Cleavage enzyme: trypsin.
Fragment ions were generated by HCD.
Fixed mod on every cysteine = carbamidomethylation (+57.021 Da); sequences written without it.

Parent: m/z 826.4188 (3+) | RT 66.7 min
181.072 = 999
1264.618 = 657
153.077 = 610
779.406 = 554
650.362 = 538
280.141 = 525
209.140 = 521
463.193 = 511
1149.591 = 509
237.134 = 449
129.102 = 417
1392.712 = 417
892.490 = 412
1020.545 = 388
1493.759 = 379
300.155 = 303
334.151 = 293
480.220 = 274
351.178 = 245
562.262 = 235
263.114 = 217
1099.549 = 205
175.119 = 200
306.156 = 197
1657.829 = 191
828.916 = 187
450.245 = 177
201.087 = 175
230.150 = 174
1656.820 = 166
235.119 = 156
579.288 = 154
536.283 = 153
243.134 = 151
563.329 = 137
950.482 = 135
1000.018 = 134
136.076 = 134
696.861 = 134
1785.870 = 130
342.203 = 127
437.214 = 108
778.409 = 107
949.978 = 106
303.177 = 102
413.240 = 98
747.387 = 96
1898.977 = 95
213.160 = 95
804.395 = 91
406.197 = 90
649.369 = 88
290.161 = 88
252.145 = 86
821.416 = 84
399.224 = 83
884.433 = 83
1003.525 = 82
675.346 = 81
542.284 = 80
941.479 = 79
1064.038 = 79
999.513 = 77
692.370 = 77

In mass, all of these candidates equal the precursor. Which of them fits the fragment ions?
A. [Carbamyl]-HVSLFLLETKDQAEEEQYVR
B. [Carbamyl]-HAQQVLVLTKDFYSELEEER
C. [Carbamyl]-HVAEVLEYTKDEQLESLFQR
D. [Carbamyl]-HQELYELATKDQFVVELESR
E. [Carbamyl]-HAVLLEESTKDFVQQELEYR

C
A count of matched b and y ions gives 5 for A, 2 for B, 28 for C, 4 for D and 4 for E.

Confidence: 99%
Ion assignments: 136.076 (imm Y), 153.077 (a1), 175.119 (y1), 181.072 (b1), 201.087 (int AE), 213.160 (int VL), 230.150 (int TK), 243.134 (int LE), 252.145 (a2), 280.141 (b2), 300.155 (int VAE), 303.177 (y2), 342.203 (int EVL), 351.178 (b3), 399.224 (int VAEV), 406.197 (int LEY), 413.240 (int AEVL), 450.245 (y3), 480.220 (b4), 563.329 (y4), 579.288 (b5), 650.362 (y5), 692.370 (b6), 696.861 (y11++), 747.387 (y12++), 779.406 (y6), 821.416 (b7), 828.916 (y13++), 884.433 (y14-H2O++), 892.490 (y7), 949.978 (y15++), 950.482 (y15++ 13C), 999.513 (y16++), 1000.018 (y16++ 13C), 1003.525 (y8-NH3), 1020.545 (y8), 1064.038 (y17++), 1099.549 (y18++), 1149.591 (y9), 1264.618 (y10), 1392.712 (y11), 1493.759 (y12), 1656.820 (y13), 1657.829 (y13 13C), 1785.870 (y14)